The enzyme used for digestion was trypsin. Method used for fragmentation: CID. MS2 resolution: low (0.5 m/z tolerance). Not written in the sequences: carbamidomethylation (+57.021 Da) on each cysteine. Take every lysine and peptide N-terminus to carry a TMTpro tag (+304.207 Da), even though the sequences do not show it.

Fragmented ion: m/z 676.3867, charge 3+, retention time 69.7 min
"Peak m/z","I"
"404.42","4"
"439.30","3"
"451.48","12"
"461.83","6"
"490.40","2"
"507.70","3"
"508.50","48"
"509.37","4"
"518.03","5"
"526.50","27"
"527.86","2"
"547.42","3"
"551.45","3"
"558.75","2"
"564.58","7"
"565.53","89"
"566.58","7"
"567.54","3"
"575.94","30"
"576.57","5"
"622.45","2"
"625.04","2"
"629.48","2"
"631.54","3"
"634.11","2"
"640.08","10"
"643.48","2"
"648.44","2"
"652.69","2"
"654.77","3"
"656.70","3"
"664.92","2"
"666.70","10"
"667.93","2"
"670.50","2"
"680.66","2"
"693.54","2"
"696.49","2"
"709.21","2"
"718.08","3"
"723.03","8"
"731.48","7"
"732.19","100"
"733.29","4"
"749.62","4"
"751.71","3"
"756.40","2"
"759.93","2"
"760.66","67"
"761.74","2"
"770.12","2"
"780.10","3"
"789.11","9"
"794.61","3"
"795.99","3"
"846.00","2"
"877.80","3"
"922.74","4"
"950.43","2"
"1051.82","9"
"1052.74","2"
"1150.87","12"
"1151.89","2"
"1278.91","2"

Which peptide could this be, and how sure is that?
VFENQEVQAIGGK
Confidence: 0.99
Also possible: none

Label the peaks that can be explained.
* 451.48 = y1
* 508.50 = y2
* 565.53 = y3
* 749.62 = y5
* 877.80 = y6
* 404.42 = b1
* 551.45 = b2
* 680.66 = b3
* 794.61 = b4
* 922.74 = b5
* 1051.82 = b6
* 526.50 = b6 2+
* 1150.87 = b7
* 575.94 = b7 2+
* 1278.91 = b8
* 640.08 = b8 2+
* 732.19 = b10 2+
* 760.66 = b11 2+
* 789.11 = b12 2+
* 666.70 = b9-H2O 2+
* 723.03 = b10-H2O 2+
* 780.10 = b12-H2O 2+
* 509.37 = y2 13C
* 566.58 = y3 13C
* 1052.74 = b6 13C
* 1151.89 = b7 13C

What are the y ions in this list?
y1, y2, y3, y5 and y6.

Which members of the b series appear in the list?
b1, b2, b3, b4, b5, b6, b7, b8, b10, b11 and b12.

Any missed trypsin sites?
No missed sites.